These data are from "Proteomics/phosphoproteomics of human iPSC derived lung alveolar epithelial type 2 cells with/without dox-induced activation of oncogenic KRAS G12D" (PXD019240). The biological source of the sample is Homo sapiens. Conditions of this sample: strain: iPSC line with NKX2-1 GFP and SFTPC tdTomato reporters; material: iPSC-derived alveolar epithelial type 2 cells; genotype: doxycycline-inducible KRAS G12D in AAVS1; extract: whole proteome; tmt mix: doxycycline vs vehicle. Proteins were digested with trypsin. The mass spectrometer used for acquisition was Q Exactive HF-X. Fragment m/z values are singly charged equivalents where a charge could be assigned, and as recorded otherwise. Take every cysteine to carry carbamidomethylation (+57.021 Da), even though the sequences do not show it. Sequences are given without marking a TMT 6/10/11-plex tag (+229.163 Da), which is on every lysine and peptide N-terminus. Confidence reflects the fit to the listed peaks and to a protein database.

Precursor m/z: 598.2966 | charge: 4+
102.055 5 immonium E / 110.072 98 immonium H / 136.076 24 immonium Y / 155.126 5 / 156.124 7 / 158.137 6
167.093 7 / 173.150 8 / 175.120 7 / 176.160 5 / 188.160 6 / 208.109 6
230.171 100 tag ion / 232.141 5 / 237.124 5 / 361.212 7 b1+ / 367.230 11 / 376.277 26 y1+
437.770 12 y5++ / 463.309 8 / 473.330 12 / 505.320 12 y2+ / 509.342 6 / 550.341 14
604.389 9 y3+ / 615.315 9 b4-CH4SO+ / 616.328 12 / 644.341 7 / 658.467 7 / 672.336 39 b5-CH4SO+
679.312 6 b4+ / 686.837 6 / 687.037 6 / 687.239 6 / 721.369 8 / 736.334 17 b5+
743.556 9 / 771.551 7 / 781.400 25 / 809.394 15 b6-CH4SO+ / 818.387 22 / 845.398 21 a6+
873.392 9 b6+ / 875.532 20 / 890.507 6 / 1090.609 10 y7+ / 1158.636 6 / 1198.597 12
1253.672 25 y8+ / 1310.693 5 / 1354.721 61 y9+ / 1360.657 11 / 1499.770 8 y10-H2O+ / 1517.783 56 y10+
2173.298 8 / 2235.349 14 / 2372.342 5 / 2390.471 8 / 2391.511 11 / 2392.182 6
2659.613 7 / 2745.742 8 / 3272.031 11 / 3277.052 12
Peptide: MM(ox)NGGHYTYSENRVEK
Reliability: 0.90
Lower-ranked matches: M(ox)MNGGHYTYSENRVEK (prob. 0.05)
Molecular formula: C96[13C]8H162N26[15N]2O32S2
Mass error: +0.5 ppm
Explained intensity: 60%
Bonds covered: 11 of 15
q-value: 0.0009
From protein: Parkinson disease protein 7 (PARK7, Q99497)
Location: 133-148
Neutral mass: 2389.157 Da